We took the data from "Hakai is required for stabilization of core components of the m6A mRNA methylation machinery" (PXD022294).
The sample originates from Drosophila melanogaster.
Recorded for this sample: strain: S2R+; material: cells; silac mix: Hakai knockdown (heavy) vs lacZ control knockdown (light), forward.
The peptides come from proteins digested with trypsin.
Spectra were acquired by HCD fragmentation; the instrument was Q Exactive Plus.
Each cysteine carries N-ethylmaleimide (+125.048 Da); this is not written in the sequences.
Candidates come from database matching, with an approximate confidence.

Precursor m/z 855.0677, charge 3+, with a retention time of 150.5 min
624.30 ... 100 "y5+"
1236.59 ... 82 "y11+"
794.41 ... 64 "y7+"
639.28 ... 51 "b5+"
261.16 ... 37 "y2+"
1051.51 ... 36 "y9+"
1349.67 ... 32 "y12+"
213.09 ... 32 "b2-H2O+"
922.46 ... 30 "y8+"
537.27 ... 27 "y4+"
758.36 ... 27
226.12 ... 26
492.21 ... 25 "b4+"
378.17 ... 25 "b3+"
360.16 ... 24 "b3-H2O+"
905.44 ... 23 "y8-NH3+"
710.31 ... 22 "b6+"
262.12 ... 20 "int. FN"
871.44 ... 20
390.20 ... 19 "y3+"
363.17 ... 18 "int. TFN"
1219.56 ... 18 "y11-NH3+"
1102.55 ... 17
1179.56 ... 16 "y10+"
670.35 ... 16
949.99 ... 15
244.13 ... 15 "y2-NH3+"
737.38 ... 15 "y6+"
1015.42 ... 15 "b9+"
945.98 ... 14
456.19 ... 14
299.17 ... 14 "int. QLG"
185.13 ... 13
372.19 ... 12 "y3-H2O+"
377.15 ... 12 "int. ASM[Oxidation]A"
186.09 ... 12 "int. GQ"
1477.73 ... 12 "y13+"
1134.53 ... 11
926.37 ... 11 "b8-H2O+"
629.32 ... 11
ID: [Acetyl]-STFNFASM[Oxidation]AAQLGQEQGISFENK
Probability correct: 99%
Modified residues: acetylation on the N-terminus and oxidation on M8 | Formula: C111H167N29O39S | Monoisotopic mass: 2562.1697 Da | Error: +4.5 ppm | Backbone bonds with an ion: 17 of 22 | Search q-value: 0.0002 | Protein match: Ran GTPase-activating protein (RanGAP, Q9VIW3) | Residues: 2-24